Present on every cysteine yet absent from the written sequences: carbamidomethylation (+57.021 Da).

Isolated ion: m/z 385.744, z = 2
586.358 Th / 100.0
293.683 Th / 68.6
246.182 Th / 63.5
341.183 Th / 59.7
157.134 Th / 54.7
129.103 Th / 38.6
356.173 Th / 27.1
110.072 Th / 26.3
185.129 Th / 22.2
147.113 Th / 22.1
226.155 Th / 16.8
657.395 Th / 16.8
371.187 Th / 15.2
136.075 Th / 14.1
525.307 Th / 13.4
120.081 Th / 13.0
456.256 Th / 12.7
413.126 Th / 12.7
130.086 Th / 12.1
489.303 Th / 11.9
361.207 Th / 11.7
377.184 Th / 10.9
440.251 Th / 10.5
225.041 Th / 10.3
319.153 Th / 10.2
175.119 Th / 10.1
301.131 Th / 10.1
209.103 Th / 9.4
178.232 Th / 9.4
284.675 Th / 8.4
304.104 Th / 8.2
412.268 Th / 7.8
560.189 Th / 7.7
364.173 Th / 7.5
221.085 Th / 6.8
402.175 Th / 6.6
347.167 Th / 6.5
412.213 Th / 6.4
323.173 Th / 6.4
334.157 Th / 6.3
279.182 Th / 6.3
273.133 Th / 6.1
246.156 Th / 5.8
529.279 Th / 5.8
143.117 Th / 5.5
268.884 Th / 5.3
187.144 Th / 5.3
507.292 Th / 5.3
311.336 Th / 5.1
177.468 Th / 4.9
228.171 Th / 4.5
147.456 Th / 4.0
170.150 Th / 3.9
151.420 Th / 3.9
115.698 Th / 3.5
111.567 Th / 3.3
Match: LAPKDVK (almost certain, 99%)
Molecular formula: C35H63N9O10
Calculated mass: 769.4698 Da
Bonds covered: 6 of 6
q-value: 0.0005
Neutral mass: 769.473 Da
Order taken from the database: none
Fragment matches: 586.358 = y5, 293.683 = y5^2, 246.182 = y2, 341.183 = int. PKD, 157.134 = a2, 129.103 = y1-H2O, 185.129 = b2, 147.113 = y1, 226.155 = int. PK, 657.395 = y6, 525.307 = b5, 130.086 = y1-NH3, 489.303 = y4, 361.207 = y3, 440.251 = int. PKDV, 284.675 = y5-H2O^2, 507.292 = b5-H2O, 228.171 = y2-H2O

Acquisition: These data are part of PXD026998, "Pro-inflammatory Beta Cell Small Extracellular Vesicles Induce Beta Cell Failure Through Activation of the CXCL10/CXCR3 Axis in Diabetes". Species: Mus musculus. The sample: strain: MIN6; material: small extracellular vesicles from beta cells; treatment: pro-inflammatory cytokines. Digestion protease: trypsin. The instrument was Orbitrap Fusion Lumos, and the fragmentation method was HCD.